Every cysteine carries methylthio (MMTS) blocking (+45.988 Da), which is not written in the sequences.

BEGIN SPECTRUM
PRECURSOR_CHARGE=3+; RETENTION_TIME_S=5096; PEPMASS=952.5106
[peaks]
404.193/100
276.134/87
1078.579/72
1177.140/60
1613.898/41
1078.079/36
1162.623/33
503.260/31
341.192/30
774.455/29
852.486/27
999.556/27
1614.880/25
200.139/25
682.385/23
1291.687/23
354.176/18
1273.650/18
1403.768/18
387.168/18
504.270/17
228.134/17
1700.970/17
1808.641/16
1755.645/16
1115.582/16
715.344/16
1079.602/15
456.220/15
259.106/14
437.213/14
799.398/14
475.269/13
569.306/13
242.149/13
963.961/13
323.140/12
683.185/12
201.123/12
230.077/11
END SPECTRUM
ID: FQQVPTPAGQTSPLLQYFGILLDHGK - very high, 99%
Modifications: none | Calculated monoisotopic mass: 2854.5018 Da | Precursor mass error: +2.9 ppm | Explained intensity: 73% | Cleavages seen: 13 of 25 | Protein's organism: Diaphorina citri | Measured neutral mass: 2854.510 Da | Residues whose order the peaks leave open: F1-Q2, P5-T6, P7-S12, P13-L14, L15-Q16, G19-I20, H24-K26
Peak identities:
* 200.139 = internal-QV-28
* 228.134 = internal-QV
* 242.149 = internal-LQ
* 259.106 = b(2)-17
* 276.134 = b(2)
* 341.192 = y(3)
* 354.176 = internal-PAGQ
* 387.168 = b(3)-17
* 404.193 = b(3)
* 456.220 = y(4)
* 475.269 = a(4)
* 503.260 = b(4)
* 569.306 = y(5)
* 682.385 = y(6)
* 852.486 = y(8)
* 999.556 = y(9)
* 1078.079 = y(20)^2
* 1078.579 = y(20)^2+i
* 1162.623 = y(10)
* 1177.140 = y(22)^2
* 1273.650 = y(11)-17
* 1403.768 = y(12)
* 1613.898 = y(14)

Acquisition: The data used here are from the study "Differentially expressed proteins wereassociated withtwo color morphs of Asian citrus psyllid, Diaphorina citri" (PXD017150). Species sampled: Diaphorina citri. enzyme=trypsin. Measured on Q Exactive.